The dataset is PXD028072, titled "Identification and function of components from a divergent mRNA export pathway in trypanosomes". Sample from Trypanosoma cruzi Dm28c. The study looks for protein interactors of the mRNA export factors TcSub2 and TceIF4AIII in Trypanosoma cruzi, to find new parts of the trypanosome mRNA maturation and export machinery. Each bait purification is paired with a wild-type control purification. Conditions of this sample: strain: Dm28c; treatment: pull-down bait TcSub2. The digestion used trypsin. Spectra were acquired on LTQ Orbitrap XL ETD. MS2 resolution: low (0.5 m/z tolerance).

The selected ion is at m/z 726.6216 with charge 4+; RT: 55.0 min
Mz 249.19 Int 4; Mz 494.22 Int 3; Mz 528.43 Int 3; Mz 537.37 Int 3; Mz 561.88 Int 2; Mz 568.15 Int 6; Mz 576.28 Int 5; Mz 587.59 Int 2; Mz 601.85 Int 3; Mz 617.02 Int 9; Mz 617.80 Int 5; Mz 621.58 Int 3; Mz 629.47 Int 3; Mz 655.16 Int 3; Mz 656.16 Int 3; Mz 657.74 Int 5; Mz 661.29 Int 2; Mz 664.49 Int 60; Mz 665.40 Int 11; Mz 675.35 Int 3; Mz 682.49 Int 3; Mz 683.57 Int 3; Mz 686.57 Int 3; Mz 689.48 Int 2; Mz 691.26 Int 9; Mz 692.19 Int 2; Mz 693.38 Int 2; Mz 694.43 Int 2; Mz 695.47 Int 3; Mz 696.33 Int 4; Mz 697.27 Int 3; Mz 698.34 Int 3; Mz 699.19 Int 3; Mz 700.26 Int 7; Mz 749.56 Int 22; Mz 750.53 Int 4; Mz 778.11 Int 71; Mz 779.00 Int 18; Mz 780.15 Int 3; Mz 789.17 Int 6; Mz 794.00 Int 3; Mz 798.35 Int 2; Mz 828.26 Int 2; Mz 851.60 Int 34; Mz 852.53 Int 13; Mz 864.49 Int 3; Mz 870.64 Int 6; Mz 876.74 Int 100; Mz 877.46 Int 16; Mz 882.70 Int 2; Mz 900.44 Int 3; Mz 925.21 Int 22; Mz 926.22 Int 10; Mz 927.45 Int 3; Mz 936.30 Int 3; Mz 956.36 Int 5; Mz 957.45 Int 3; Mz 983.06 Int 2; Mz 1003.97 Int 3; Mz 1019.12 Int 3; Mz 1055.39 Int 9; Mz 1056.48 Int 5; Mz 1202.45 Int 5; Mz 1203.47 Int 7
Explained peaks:
664.49 → y11++
749.56 → y13++
778.11 → y14++
851.60 → y15++
925.21 → y16++
617.02 → y16+++
876.74 → y23+++
537.37 → b4
798.35 → b6
956.36 → b8
1055.39 → b9
1202.45 → b10
957.45 → b8 iso1
1056.48 → b9 iso1
First choice: YLPYC(+57.02)TTGVFFGGIPEDENVKQLKK - highly likely, 90%
Modified residues: carbamidomethylation on C5; Error: -0.1 ppm; Share of listed intensity explained: 61%; Source protein: RNA helicase (TCDM_04204, V5B1V6); Residues: 135-159; Residues the ladder does not order: Y1-L2, P3-Y4, C5-T6, T7-G8, G13-I14, P15-K25